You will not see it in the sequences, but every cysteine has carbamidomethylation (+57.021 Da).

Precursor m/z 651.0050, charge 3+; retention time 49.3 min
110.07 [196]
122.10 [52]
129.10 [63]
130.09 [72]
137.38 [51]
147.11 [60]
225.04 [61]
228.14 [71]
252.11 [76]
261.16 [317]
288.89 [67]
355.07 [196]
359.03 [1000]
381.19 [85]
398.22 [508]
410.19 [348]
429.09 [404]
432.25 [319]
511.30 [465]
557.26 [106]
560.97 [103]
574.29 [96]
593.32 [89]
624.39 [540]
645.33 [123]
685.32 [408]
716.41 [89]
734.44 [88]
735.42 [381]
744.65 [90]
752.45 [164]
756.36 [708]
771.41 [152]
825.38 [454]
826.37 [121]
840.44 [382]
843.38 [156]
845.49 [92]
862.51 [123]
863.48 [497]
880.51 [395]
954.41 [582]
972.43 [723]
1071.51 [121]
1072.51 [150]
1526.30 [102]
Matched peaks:
147.11: y1 +K
261.16: y2 +N
398.22: y3 +H
511.30: y4 +L
624.39: y5 +L
752.45: y6 +Q
880.51: y7 +Q
771.41: y13++
593.32: y15+++ +VH
410.19: b3 +[+42.0106]-MVH
557.26: b4 +F
685.32: b5 +Q
756.36: b6 +A
843.38: b7 +S
972.43: b8 +E
1071.51: b9 +V
129.10: y1-H2O
130.09: y1-NH3
381.19: y3-NH3
735.42: y6-NH3
863.48: y7-NH3
432.25: y7-NH3++
825.38: b7-H2O
826.37: b7-NH3
954.41: b8-H2O
645.33: prec-NH3+++
228.14: internal VQ
252.11: internal HN
110.07: H immonium
1072.51: b9 isotope
Leading candidate: [+42.0106]-MVHFQASEVQQLLHNK
Confidence: 0.99
Molecular formula: C86H135N25O25S
Mass error: +7.7 ppm
Species: Homo sapiens
Precursor neutral mass: 1949.993 Da
Stretches of unproven order: V2-H3

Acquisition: Sample origin: Homo sapiens. Fragmentation = HCD.